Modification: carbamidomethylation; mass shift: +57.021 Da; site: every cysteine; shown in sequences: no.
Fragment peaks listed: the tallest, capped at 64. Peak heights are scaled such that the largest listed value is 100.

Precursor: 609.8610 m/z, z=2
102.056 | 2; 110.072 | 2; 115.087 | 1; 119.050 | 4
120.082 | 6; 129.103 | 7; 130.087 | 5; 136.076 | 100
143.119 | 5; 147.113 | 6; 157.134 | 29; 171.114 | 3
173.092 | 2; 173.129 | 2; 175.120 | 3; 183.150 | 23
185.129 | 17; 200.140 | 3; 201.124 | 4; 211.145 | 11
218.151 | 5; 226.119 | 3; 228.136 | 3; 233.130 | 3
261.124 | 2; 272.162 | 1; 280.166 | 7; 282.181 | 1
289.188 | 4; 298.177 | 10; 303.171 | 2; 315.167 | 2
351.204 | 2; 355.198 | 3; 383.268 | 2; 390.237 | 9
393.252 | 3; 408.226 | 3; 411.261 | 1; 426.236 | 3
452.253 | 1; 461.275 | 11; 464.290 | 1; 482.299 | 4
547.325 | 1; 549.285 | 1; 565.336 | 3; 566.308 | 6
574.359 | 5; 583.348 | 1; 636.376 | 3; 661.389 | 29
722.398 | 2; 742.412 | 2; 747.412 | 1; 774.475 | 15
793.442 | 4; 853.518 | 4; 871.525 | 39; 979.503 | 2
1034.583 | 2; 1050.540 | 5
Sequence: ALYPLSIATAAK
Probability correct: 0.99
Could also be: none close
Calculated monoisotopic mass: 1217.7020 Da
Mass error: +4.5 ppm
Bond coverage: 10 of 11
Stretches of unproven order: A1-L2
Assigned peaks: y1 147.11, y2 218.15, y3 289.19, y4 390.24, y5 461.28, y6 574.36, y7 661.39, y8 774.48, y9 871.53, y10 1034.58, b2 185.13, y1-18 129.10, y1-17 130.09, y2-18 200.14, y2-17 201.12, y3-17 272.16, y9-18 853.52, y11-18^2 565.34, a2 157.13, AT internal 173.09, PL-28 internal 183.15, PL internal 211.15, YP-28 internal 233.13, YP internal 261.12, PLS-18 internal 280.17, PLS internal 298.18, ATAA internal 315.17, PLSI internal 411.26, PLSIA internal 482.30, PLSIAT internal 583.35, immonium Y 136.08
Apparently also in the isolation window: AVAGEAGVPFFR, charge 2, m/z 610.83; its peaks: b2 171.11, y1 175.12, y4 566.31, y6 722.40, y7 793.44, y9 979.50, y10 1050.54

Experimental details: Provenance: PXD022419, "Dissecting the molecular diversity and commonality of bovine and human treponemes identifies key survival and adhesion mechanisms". The sample: material: cell pellet. Digestion was done with trypsin. The peptides were measured on Q Exactive.